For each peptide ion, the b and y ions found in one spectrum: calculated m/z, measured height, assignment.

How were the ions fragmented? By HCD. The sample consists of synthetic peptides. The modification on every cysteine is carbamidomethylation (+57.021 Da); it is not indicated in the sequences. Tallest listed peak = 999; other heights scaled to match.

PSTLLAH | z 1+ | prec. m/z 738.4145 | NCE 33
156.077	999	y1
227.114	699	y2
286.140	509	b3
340.198	260	y3
399.224	559	b4
512.308	270	b5
583.345	200	b6

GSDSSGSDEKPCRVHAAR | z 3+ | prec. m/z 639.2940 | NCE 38
145.061	180	b2
175.119	390	y1
260.088	170	b3
317.193	90	y3
347.120	140	b4
483.756	639	y8²⁺
547.804	669	y9²⁺
553.320	80	y5
612.325	909	y10²⁺
669.838	330	y11²⁺
713.354	420	y12²⁺
741.865	999	y13²⁺
785.381	929	y14²⁺
828.897	569	y15²⁺
886.411	430	y16²⁺

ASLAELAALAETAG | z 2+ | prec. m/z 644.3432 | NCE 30
147.076	919	y2
159.076	216	b2
248.124	693	y3
272.160	738	b3
343.198	613	b4
448.204	182	y5
472.240	556	b5
585.324	545	b6
656.361	738	b7
727.398	999	b8
840.483	726	b9
911.520	318	b10

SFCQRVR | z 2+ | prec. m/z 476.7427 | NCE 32
175.119	999	y1
235.108	379	b2
274.187	172	y2
279.677	103	y4²⁺
359.693	310	y5²⁺
395.138	138	b3
433.227	241	y6²⁺
558.347	103	y4
679.298	534	b5
718.378	207	y5
778.366	293	b6

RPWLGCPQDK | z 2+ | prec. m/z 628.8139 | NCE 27
147.113	340	y1
254.161	130	b2
262.140	410	y2
385.692	60	b6²⁺
487.251	539	y4
550.763	50	y9²⁺
553.325	80	b4
555.761	60	b9²⁺
610.346	230	b5
704.303	60	y6
770.377	999	b6
995.488	500	b8
1003.467	50	y8
1100.519	230	y9
1110.515	619	b9